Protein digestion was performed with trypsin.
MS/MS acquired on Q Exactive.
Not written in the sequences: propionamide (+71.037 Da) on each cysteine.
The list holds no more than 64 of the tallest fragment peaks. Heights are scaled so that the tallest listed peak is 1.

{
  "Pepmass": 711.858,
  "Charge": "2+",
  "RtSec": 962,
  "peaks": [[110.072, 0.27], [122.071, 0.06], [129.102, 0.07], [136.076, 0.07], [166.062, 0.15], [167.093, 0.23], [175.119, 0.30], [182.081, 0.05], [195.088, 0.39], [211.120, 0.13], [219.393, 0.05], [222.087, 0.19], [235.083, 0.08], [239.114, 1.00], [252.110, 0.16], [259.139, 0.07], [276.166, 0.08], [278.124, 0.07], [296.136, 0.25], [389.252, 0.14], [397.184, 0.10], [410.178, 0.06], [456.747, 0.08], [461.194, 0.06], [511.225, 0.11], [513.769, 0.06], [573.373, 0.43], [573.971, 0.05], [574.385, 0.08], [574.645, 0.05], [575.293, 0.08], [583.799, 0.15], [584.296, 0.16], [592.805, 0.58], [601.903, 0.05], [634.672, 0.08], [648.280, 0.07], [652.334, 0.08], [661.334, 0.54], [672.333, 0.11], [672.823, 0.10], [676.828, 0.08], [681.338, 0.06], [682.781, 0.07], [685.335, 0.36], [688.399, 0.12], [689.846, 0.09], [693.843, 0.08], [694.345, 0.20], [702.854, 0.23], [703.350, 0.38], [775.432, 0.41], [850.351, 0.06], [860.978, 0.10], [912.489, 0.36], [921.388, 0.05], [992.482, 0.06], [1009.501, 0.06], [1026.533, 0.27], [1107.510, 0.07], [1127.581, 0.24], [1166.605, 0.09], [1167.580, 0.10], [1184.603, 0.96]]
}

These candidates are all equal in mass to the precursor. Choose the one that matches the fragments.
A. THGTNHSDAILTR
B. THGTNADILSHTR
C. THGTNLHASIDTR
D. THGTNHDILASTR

THGTNHSDAILTR (A). For the b and y ions, the match counts are 22 for A, 14 for B, 14 for C and 16 for D.

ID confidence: high, 99%
Peak labels: y1 +R = 175.119; y2 +T = 276.166; y3 +L = 389.252; y5 +AI = 573.373; y6 +D = 688.399; y7 +S = 775.432; y8 +H = 912.489; y8^2 = 456.747; y9 +N = 1026.533; y9^2 = 513.769; y10 +T = 1127.581; y11 +G = 1184.603; y11^2 = 592.805; y12^2 +H = 661.334; b2 +TH = 239.114; b3 +G = 296.136; b4 +T = 397.184; b5 +N = 511.225; b6 +H = 648.280; b8 +SD = 850.351; b9 +A = 921.388; b9^2 = 461.194; y2-NH3 = 259.139; y9-NH3 = 1009.501; y11-NH3 = 1167.580; y11-H2O^2 = 583.799; y11-NH3^2 = 584.296; y12-H2O^2 = 652.334; b3-H2O = 278.124; a2 = 211.120; precursor-H2O^2 = 702.854; precursor-NH3^2 = 703.350; int. HG-CO = 167.093; int. HG = 195.088; int. NH = 252.110; int. HGTN = 410.178; imm(H) = 110.072